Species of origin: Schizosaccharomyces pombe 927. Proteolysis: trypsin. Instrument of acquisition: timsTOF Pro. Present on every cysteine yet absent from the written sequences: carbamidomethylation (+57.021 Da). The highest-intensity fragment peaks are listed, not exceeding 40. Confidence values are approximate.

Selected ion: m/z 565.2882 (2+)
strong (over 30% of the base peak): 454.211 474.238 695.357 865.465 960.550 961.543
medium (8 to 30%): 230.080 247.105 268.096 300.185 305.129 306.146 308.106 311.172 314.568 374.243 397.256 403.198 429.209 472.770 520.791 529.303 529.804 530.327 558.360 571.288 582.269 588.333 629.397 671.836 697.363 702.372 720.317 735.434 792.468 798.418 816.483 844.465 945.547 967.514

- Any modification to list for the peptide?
  No modification to report.

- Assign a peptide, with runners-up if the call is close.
  YTGLIQCFK
Assignment confidence: 0.99

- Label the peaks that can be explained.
  * 454.211 = y3
* 582.269 = y4
* 695.357 = y5
* 865.465 = y7
* 247.105 = b2-H2O